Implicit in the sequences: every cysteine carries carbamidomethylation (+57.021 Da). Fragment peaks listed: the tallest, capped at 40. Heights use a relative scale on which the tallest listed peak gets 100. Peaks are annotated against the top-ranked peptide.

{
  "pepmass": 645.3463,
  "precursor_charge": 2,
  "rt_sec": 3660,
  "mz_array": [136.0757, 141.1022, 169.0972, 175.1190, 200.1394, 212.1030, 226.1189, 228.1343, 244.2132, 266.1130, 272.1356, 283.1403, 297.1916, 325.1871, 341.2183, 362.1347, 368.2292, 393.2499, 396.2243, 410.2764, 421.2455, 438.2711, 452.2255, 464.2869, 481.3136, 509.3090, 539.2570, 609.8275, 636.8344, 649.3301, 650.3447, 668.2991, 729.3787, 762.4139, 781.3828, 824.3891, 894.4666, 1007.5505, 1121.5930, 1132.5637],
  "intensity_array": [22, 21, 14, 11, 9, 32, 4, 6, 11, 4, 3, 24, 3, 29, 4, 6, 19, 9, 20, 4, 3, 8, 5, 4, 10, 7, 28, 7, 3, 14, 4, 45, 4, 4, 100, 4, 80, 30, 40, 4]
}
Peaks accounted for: 175.1190 y(1) +R | 452.2255 y(3) +YN | 539.2570 y(4) +S | 668.2991 y(5) +E | 781.3828 y(6) +L | 894.4666 y(7) +L | 1007.5505 y(8) +L | 1121.5930 y(9) +N | 609.8275 y(10)^2 +P | 169.0972 b(2) +AP | 283.1403 b(3) +N | 396.2243 b(4) +L | 509.3090 b(5) +L | 272.1356 y(2)-NH3 | 266.1130 b(3)-NH3 | 141.1022 a(2) | 368.2292 a(4) | 481.3136 a(5) | 636.8344 p-NH3^2 | 200.1394 int NL-CO | 212.1030 int PN | 228.1343 int NL | 325.1871 int PNL | 341.2183 int NLL | 438.2711 int PNLL | 136.0757 imm(Y)
Peptide matches: {"APNLLLESYNR": "99%"}
Modifications: none
Formula: C57H92N16O18
Calculated mass: 1288.6776 Da
Error: +0.4 ppm
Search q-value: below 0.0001
Taxon: Entamoeba histolytica
Observed mass: 1288.678 Da

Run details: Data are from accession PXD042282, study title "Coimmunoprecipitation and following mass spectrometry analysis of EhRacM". This one is from Entamoeba histolytica HM-1:IMSS. DSP crosslinking, anti-HA agarose immunoprecipitation, HA-peptide elution; SP3 cleanup, reduction/alkylation, on-bead trypsin digestion; nanoLC C18 reverse-phase, Orbitrap Fusion Lumos DDA with HCD; Mascot/Scaffold search. Sample details: strain: HM-1:IMSS; material: trophozoites; genotype: HA-EhRacM overexpression; treatment: DSP crosslinking; medium: BIS medium; extract: anti-HA co-immunoprecipitation eluate. The protein sample was treated with trypsin for digestion. Acquisition instrument: Orbitrap Fusion Lumos.